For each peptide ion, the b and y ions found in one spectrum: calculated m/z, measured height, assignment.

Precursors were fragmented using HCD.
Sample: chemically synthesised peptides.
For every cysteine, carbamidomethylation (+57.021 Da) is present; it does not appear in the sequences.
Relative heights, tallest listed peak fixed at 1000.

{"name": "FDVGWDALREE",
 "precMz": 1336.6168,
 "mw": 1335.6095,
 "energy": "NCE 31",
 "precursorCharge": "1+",
 "peaks": [[433.204, 30, "y3"], [546.288, 20, "y4"], [605.272, 30, "b5"], [617.325, 570, "y5"], [720.299, 30, "b6"], [732.352, 30, "y6"], [791.336, 40, "b7"], [975.453, 30, "y8"], [1060.521, 60, "b9"], [1074.521, 1000, "y9"], [1189.548, 80, "y10"]]}

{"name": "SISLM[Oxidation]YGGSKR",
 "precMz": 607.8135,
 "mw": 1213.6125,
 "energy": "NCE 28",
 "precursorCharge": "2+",
 "peaks": [[175.119, 90, "y1"], [201.123, 260, "b2"], [288.155, 150, "b3"], [303.214, 10, "y2"], [390.246, 20, "y3"], [401.239, 40, "b4"], [407.697, 110, "y7^2"], [447.267, 50, "y4"], [464.239, 180, "y8^2"], [504.289, 260, "y5"], [507.755, 1000, "y9^2"], [548.275, 30, "b5"], [564.298, 60, "y10^2"], [667.352, 380, "y6"], [814.388, 310, "y7"], [927.472, 90, "y8"], [1014.504, 430, "y9"], [1040.508, 10, "b10"]]}

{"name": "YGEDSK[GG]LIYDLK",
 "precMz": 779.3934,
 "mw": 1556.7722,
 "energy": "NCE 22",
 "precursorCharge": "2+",
 "peaks": [[147.113, 330, "y1"], [221.092, 170, "b2"], [260.197, 790, "y2"], [350.135, 200, "b3"], [375.224, 350, "y3"], [465.162, 300, "b4"], [538.287, 1000, "y4"], [604.830, 140, "y9^2"], [651.371, 450, "y5"], [669.351, 390, "y10^2"], [697.862, 730, "y11^2"], [764.455, 490, "y6"], [794.332, 290, "b6"], [907.416, 460, "b7"], [1006.593, 290, "y7"], [1020.500, 830, "b8"], [1093.625, 290, "y8"], [1183.563, 320, "b9"], [1208.652, 510, "y9"], [1298.590, 640, "b10"], [1411.674, 290, "b11"]]}

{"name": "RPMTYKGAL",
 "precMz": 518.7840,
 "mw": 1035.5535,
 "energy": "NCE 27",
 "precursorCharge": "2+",
 "peaks": [[132.102, 200, "y1"], [203.139, 180, "y2"], [254.161, 60, "b2"], [260.160, 140, "y3"], [385.202, 70, "b3"], [388.255, 100, "y4"], [389.207, 120, "b6^2"], [417.718, 300, "b7^2"], [453.237, 1000, "b8^2"], [486.249, 130, "b4"], [649.313, 650, "b5"], [777.408, 670, "b6"], [834.429, 260, "b7"]]}

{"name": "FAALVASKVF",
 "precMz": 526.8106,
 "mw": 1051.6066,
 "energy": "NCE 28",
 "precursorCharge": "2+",
 "peaks": [[166.086, 630, "y1"], [219.113, 860, "b2"], [265.155, 90, "y2"], [290.150, 1000, "b3"], [325.697, 30, "y6^2"], [382.239, 30, "y7^2"], [393.250, 80, "y3"], [403.234, 290, "b4"], [480.282, 180, "y4"], [502.302, 130, "b5"], [551.319, 500, "y5"], [573.340, 50, "b6"], [650.387, 370, "y6"], [660.372, 30, "b7"], [763.471, 100, "y7"], [788.466, 40, "b8"], [834.508, 110, "y8"], [887.535, 40, "b9"]]}

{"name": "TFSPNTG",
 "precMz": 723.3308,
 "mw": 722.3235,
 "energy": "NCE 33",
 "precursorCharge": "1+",
 "peaks": [[177.087, 40, "y2"], [249.123, 190, "b2"], [291.130, 120, "y3"], [336.155, 70, "b3"], [388.183, 1000, "y4"], [475.215, 310, "y5"]]}

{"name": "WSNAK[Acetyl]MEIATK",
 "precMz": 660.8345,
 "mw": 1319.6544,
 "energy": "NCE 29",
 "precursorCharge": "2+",
 "peaks": [[147.113, 240, "y1"], [248.160, 380, "y2"], [274.119, 390, "b2"], [319.198, 580, "y3"], [388.162, 150, "b3"], [431.739, 80, "y7^2"], [432.282, 300, "y4"], [459.199, 200, "b4"], [467.257, 90, "y8^2"], [524.279, 200, "y9^2"], [561.324, 370, "y5"], [567.795, 80, "y10^2"], [629.304, 130, "b5"], [692.365, 920, "y6"], [862.470, 840, "y7"], [889.387, 30, "b7"], [933.507, 640, "y8"], [1002.471, 30, "b8"], [1047.550, 1000, "y9"], [1134.582, 990, "y10"]]}

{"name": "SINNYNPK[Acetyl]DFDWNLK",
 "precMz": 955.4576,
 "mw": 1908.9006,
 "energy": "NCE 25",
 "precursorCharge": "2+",
 "peaks": [[147.113, 20, "y1"], [201.123, 40, "b2"], [260.197, 30, "y2"], [315.166, 30, "b3"], [374.240, 90, "y3"], [429.209, 100, "b4"], [560.319, 50, "y4"], [592.273, 220, "b5"], [602.803, 90, "y9^2"], [675.346, 90, "y5"], [706.315, 120, "b6"], [822.414, 90, "y6"], [855.400, 110, "y13^2"], [937.441, 210, "y7"], [1204.600, 1000, "y9"], [1318.643, 430, "y10"], [1481.706, 50, "y11"], [1595.749, 30, "y12"]]}

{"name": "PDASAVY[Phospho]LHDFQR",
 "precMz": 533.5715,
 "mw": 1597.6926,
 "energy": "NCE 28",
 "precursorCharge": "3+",
 "peaks": [[175.119, 250, "y1"], [213.087, 590, "b2"], [284.124, 260, "b3"], [303.178, 80, "y2"], [351.670, 90, "y5^2"], [450.246, 230, "y3"], [529.726, 190, "y7^2"], [565.273, 450, "y4"], [579.261, 560, "y8^2"], [614.779, 600, "y9^2"], [658.295, 1000, "y10^2"], [693.814, 800, "y11^2"], [702.332, 500, "y5"], [751.327, 920, "y12^2"], [815.416, 280, "y6"], [1058.446, 540, "y7"], [1157.514, 110, "y8"]]}

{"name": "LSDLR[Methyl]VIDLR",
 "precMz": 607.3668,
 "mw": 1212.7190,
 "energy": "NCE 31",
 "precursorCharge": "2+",
 "peaks": [[175.119, 50, "y1"], [288.203, 1000, "y2"], [316.150, 10, "b3"], [449.795, 250, "y7^2"], [599.351, 20, "b5"], [615.382, 20, "y5"], [811.504, 10, "b7"], [926.531, 740, "b8"], [1039.615, 20, "b9"]]}